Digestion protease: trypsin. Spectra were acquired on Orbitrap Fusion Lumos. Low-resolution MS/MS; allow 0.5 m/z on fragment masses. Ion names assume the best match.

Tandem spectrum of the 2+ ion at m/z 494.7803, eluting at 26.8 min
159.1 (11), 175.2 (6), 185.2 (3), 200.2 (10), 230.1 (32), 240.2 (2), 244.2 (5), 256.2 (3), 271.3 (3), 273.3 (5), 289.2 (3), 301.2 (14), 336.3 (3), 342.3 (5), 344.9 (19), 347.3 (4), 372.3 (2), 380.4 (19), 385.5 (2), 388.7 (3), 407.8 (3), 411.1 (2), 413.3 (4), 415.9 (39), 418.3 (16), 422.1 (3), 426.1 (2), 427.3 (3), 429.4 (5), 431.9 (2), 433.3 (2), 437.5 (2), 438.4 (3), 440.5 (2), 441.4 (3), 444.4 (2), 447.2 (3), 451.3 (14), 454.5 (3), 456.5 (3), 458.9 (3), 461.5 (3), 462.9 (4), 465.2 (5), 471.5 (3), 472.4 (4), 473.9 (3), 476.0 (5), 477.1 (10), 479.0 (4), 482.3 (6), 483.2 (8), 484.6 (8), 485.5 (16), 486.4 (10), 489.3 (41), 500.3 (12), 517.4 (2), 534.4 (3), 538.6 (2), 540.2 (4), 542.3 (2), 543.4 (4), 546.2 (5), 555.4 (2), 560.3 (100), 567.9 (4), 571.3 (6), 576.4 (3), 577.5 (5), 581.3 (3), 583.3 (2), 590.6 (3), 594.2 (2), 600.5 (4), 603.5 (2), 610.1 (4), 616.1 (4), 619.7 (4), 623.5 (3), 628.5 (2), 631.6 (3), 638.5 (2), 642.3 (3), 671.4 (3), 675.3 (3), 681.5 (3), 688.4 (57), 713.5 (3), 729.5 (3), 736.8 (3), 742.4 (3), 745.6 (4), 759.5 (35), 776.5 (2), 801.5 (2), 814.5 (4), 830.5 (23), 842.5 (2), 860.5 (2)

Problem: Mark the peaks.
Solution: 560.3 [y(6)], 688.4 [y(7)], 489.3 [y(5)], 415.9 [y(9)^2], 759.5 [y(8)], 230.1 [b(3)], 830.5 [y(9)], 380.4 [y(8)^2], 344.9 [y(7)^2], 418.3 [y(4)], 301.2 [b(4)], 451.3 [y(10)^2], 500.3 [b(6)], 159.1 [b(2)], 571.3 [b(7)], 482.3 [b(6)-H2O], 175.2 [y(1)], 429.4 [b(5)], 347.3 [y(3)], 814.5 [b(10)], 642.3 [b(8)], 671.4 [y(7)-NH3], 742.4 [y(8)-NH3], 713.5 [b(9)], 542.3 [y(6)-H2O]

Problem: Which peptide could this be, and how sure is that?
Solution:
1. SAAAKAAAATR	99%

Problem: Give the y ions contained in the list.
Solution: y1, y3, y4, y5, y6, y7, y8, y9 and y10.

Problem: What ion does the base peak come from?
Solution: m/z 560.3, ion y(6), the last 6 residues (AAAATR), charge 1+.

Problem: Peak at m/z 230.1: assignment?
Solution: mz=230.1; ion=b(3); description=the first 3 residues (SAA), charge 1+